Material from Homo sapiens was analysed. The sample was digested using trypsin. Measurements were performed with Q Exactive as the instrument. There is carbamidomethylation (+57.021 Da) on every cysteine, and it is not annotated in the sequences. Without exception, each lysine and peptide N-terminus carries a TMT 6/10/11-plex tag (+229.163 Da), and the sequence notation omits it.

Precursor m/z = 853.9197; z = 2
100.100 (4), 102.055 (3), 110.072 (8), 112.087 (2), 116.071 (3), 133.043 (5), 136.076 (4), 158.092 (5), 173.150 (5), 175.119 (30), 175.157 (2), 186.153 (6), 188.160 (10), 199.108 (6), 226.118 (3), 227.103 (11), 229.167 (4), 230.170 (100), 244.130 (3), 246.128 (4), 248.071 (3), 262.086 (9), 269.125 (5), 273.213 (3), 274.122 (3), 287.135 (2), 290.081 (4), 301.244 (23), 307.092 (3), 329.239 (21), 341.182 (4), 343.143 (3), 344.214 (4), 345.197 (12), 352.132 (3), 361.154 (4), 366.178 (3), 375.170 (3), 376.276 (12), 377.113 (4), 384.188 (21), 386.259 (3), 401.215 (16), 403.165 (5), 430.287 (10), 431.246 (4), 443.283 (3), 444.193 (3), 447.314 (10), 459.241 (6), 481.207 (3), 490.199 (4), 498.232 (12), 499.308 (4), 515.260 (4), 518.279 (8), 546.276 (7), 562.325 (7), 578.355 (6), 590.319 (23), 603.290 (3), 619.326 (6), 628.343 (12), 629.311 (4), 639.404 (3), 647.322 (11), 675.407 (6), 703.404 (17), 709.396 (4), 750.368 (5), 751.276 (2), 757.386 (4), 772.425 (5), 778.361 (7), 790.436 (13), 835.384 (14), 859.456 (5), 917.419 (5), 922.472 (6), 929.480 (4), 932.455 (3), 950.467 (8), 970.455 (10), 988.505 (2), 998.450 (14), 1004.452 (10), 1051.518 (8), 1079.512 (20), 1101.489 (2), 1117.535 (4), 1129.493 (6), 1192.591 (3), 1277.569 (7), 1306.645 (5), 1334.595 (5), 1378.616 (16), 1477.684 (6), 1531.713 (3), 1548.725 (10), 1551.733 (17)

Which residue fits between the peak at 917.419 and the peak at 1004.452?
The difference is 87.033, which corresponds to serine (S), residue mass 87.032.

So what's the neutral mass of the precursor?
1705.825 Da, the result of (m/z minus 1.00728) times 2.

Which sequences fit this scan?
VTCLSCELNPER [0.99]

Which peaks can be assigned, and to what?
102.055 is imm(E), 112.087 is imm(R-NH3), 133.043 is imm(C(cam)), 158.092 is y1-NH3, 175.119 is y1, 230.170 is intact tag, 287.135 is y2-NH3, 301.244 is a1, 329.239 is b1, 343.143 is int CLS-H2O, 361.154 is int CLS, 375.170 is int TCL, 377.113 is int SCE, 384.188 is y3-NH3, 401.215 is y3, 403.165 is int CEL, 430.287 is b2, 490.199 is int LSCE, 498.232 is y4-NH3, 515.260 is y4, 562.325 is a3, 590.319 is b3, 628.343 is y5, 675.407 is a4, 703.404 is b4, 757.386 is y6, 772.425 is b5-H2O, 790.436 is b5, 917.419 is y7, 922.472 is a6, 932.455 is b6-H2O, 950.467 is b6, 1004.452 is y8, 1051.518 is a7, 1079.512 is b7, 1117.535 is y9, 1192.591 is b8, 1277.569 is y10, 1306.645 is b9, 1378.616 is y11